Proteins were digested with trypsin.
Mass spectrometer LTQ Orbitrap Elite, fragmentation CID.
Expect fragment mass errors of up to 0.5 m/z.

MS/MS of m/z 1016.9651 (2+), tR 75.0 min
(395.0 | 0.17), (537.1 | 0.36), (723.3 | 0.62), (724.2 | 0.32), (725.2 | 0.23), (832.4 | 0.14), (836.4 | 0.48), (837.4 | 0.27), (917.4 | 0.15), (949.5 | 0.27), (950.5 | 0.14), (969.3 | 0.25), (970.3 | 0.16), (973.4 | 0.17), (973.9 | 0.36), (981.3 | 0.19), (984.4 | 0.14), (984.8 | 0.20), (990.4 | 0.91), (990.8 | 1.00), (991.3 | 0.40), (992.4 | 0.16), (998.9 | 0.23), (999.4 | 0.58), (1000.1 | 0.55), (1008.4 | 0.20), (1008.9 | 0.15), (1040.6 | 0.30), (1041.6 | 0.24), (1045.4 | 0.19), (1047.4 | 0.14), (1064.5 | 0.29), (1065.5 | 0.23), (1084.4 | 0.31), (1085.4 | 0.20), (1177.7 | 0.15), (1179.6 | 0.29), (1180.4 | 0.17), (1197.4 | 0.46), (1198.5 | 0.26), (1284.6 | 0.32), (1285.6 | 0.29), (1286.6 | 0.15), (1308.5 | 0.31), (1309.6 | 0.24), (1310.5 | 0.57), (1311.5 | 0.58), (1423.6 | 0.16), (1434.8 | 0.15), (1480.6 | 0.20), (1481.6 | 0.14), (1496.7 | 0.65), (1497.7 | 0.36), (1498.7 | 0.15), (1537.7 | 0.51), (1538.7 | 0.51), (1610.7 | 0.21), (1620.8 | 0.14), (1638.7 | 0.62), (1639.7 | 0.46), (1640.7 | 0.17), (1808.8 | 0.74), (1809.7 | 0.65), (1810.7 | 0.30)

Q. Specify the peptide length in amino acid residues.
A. Its length is 18 residues.

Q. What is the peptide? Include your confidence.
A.
- SHGLTGGDEDDILWNFEK 0.99

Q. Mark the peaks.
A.
y4	537.1
y5	723.3
y6	836.4
y7	949.5
y8	1064.5
y9	1179.6
y10	1308.5
y11	1423.6
y12	1480.6
y13	1537.7
y14	1638.7
y16	1808.8
y17²⁺	973.9
b8	725.2
b10	969.3
b11	1084.4
b12	1197.4
b13	1310.5
b14	1496.7
b15	1610.7
y8-NH3	1047.4
parent-NH3²⁺	1008.9
y5+i	724.2
y6+i	837.4
y7+i	950.5
b10+i	970.3
y8+i	1065.5
b11+i	1085.4
b12+i	1198.5
y10+i	1309.6
b13+i	1311.5
y12+i	1481.6
b14+i	1497.7
y13+i	1538.7
y14+i	1639.7
y16+i	1809.7